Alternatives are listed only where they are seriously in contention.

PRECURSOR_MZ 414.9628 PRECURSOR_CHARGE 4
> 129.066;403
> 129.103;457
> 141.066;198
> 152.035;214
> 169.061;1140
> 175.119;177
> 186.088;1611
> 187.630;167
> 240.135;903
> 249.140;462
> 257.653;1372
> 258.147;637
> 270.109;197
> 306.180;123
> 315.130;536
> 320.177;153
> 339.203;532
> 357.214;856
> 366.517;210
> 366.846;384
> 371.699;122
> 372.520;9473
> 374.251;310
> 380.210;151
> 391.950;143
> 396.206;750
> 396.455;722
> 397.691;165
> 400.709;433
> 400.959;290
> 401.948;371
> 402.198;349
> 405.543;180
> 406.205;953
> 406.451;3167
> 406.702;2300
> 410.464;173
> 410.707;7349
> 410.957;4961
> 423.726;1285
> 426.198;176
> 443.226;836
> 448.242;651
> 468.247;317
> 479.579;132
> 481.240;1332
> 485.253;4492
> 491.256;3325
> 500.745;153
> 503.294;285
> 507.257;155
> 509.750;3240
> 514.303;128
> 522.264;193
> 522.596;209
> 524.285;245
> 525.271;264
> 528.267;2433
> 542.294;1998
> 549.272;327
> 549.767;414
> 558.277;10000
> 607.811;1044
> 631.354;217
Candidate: GQEKVPGDSQQEAKR (very high)
Modified residues: none
Formula: C67H113N23O26
Calculated mass: 1655.8227 Da
Precursor mass error: -0.4 ppm
Explained intensity: 75%
Bond coverage: 13 of 14
Order not fixed by the main ion series: A13-K14
Annotated peaks: 175.119 (y1) | 374.251 (y3) | 187.630 (y3 2+) | 503.294 (y4) | 631.354 (y5) | 380.210 (y6 2+) | 423.726 (y7 2+) | 481.240 (y8 2+) | 509.750 (y9 2+) | 558.277 (y10 2+) | 372.520 (y10 3+) | 607.811 (y11 2+) | 405.543 (y11 3+) | 448.242 (y12 3+) | 491.256 (y13 3+) | 400.709 (y14 4+) | 186.088 (b2) | 315.130 (b3) | 443.226 (b4) | 542.294 (b5) | 320.177 (b6 2+) | 406.205 (b8 2+) | 371.699 (y6-NH3 2+) | 500.745 (y9-H2O 2+) | 549.272 (y10-H2O 2+) | 549.767 (y10-NH3 2+) | 169.061 (b2-NH3) | 426.198 (b4-NH3) | 524.285 (b5-H2O) | 525.271 (b5-NH3) | 397.691 (b8-NH3 2+) | 514.303 (a5) | 410.464 (parent-H2O 4+) | 410.707 (parent-NH3 4+) | 240.135 (EK-H2O internal) | 258.147 (EK internal) | 270.109 (PGD internal) | 339.203 (EKV-H2O internal) | 357.214 (EKV internal) | 400.959 (y14 4+ iso1) | 410.957 (parent-NH3 4+ iso1)

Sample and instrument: The sample: run type: standard. The fragments were produced by HCD. Origin: chemical peptide synthesis.